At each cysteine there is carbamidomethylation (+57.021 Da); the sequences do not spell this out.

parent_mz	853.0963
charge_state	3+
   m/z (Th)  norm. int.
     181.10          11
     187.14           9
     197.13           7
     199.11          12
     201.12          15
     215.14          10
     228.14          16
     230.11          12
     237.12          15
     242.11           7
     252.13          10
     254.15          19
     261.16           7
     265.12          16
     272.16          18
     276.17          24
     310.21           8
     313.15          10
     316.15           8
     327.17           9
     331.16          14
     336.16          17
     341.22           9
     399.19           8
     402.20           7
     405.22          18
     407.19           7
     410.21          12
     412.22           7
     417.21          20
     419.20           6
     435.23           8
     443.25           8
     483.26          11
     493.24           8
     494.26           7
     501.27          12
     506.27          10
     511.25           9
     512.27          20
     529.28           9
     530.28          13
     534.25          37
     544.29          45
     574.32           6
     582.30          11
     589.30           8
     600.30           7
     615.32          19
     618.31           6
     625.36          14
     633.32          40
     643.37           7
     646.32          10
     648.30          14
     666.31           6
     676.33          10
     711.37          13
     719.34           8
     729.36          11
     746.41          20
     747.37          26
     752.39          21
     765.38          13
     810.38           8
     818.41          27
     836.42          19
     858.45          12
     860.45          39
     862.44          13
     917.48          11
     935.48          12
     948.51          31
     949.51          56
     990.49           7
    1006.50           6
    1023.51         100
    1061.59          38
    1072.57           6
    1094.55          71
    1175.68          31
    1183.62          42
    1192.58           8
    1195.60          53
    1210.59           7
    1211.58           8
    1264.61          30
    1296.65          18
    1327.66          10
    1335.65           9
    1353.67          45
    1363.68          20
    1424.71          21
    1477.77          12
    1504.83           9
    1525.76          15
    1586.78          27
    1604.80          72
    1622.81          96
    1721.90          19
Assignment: AVTYATSAAVPTAGTTAYNLVEETR
Estimated probability: 99%
PTMs: none
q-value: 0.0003
From protein: Zinc-type alcohol dehydrogenase-like protein (SRIMR7_20335, A0ABY3Z2K5)
Observed mass: 2556.267 Da
Residues whose order the peaks leave open: A1-T3, T6-A8, T24-R25
Explained peaks: 181.10 = internal PT-H2O, 197.13 = internal VP, 199.11 = internal PT, 201.12 = internal VT, 228.14 = internal NL, 230.11 = internal SAA, 237.12 = internal TY-CO, 254.15 = b3-H2O+, 265.12 = internal TY, 272.16 = b3+, 276.17 = y2+, 327.17 = internal PTAG, 331.16 = internal ATSA, 336.16 = internal TYA, 435.23 = b4+, 506.27 = b5+, 534.25 = y4+, 589.30 = b6-H2O+, 633.32 = y5+, 676.33 = b7-H2O+, 746.41 = y6+, 747.37 = b8-H2O+, 765.38 = b8+, 818.41 = b9-H2O+, 836.42 = b9+, 860.45 = y7+, 917.48 = b10-H2O+, 935.48 = b10+, 1006.50 = y8-NH3+, 1023.51 = y8+, 1094.55 = y9+, 1195.60 = y10+, 1296.65 = y11+, 1335.65 = y12-H2O+, 1353.67 = y12+, 1424.71 = y13+, 1525.76 = y14+, 1604.80 = y15-H2O+, 1622.81 = y15+

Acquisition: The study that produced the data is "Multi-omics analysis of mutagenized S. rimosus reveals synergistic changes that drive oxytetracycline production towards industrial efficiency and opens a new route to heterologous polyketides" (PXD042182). This one is from Streptomyces rimosus subsp. rimosus. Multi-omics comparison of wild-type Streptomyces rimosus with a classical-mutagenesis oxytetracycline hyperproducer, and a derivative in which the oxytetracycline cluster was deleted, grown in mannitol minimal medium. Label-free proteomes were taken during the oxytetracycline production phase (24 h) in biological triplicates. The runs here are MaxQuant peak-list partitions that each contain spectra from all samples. Sample conditions: material: cells. Peptides were produced with trypsin as the protease. The data come from Q Exactive HF. Note that fragments of known charge are reported as if singly charged.